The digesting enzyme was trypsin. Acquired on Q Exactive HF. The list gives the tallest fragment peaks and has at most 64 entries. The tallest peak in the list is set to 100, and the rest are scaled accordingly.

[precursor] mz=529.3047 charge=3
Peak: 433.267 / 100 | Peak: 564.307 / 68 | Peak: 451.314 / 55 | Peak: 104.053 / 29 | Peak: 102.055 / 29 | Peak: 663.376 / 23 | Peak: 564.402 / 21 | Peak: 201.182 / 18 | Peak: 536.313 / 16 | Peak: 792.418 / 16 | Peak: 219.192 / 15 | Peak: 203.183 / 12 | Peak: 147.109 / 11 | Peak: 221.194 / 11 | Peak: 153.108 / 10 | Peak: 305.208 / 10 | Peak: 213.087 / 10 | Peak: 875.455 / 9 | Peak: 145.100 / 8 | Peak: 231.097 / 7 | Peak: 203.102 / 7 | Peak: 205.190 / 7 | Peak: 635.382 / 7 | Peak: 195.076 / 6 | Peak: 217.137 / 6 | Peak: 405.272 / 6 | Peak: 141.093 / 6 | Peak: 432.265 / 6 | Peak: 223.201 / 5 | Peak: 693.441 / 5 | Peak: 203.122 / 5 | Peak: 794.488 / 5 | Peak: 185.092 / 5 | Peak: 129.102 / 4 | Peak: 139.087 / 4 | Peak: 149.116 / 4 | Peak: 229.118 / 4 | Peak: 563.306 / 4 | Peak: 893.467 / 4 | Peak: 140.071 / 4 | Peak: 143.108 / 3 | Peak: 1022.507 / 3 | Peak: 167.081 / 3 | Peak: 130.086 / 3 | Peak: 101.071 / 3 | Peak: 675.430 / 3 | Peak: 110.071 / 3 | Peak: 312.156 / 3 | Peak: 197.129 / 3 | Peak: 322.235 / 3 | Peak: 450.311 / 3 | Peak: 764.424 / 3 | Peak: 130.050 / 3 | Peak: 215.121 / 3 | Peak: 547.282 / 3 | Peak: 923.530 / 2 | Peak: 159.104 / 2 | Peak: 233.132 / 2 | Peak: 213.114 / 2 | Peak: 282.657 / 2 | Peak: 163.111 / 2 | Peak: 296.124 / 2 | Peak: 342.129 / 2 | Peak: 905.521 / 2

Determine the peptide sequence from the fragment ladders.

The precursor is at m/z 529.3047, its charge is 3+, and its neutral mass is 1584.892 Da.

y ions read from the C-terminal end; the starting point is water plus a proton (19.018):
y1 451.314: +432.296 = K(+304.21)
y2 564.402: +113.088 = L/I
y3 693.441: +129.039 = E
y4 794.488: +101.047 = T
y5 923.530: +129.042 = E
Subtracting the last y ion from MH+: 662.37 = a stretch of undetermined residues

b ladder from the N-terminus, baseline proton = 1.007:
b1 433.267: +432.260 = Q with the terminal +304.21
b2 564.307: +131.040 = M
b3 663.376: +99.069 = V
b4 792.418: +129.042 = E
b5 893.467: +101.049 = T
b6 1022.507: +129.040 = E
From the last b ion up to MH+ less water: 545.38 = possibly K(+304.21) + L/I (order not shown)

Peptide: (+304.21)-QMVETELK(+304.21) | calculated mass: 1584.901 Da. The ladders do not distinguish L from I.

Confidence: 0.99
Fragment assignments: imm. Q (101.071), imm. E (102.055), imm. M (104.053), ET-CO internal (203.102), ET-H2O internal (213.087), VE internal (229.118), ET internal (231.097), whole tag (305.208), a1 (405.272), b1 (433.267), y1 (451.314), a2 (536.313), b2-NH3 (547.282), b2 (564.307), y2 (564.402), a3 (635.382), b3 (663.376), y3-H2O (675.430), y3 (693.441), a4 (764.424), b4 (792.418), y4 (794.488), b5-H2O (875.455), b5 (893.467), y5-H2O (905.521), y5 (923.530), b6 (1022.507)